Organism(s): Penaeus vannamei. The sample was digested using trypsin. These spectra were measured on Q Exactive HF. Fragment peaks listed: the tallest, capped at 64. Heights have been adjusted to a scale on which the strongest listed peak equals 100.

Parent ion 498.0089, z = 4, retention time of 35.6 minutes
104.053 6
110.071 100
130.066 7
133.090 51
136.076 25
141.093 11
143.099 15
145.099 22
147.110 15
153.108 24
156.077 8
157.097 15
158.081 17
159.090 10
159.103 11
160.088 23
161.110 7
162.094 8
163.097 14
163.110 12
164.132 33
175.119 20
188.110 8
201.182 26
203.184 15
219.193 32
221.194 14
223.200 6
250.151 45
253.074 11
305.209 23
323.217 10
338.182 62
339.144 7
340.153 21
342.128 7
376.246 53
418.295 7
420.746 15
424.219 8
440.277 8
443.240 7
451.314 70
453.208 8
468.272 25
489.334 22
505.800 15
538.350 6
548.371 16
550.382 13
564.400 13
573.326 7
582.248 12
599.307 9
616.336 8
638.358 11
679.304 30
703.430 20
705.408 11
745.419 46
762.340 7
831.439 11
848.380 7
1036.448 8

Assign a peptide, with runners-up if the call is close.
[+304.2054]-AIVDHLGYHPEDYR
Certainty: 99%
Competing matches: -

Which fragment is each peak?
175.119 [y1 +R]; 338.182 [y2 +Y]; 453.208 [y3 +D]; 582.248 [y4 +E]; 679.304 [y5 +P]; 340.153 [y5 2+]; 1036.448 [y8 +GYH]; 376.246 [b1 +[+304.2054]-A]; 489.334 [b2 +I]; 703.430 [b4 +VD]; 420.746 [b5 2+ +H]; 505.800 [b7 2+ +LG]; 342.128 [int(PED)]; 110.071 [H immonium]; 136.076 [Y immonium]

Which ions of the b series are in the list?
b1, b2, b4, b5 and b7.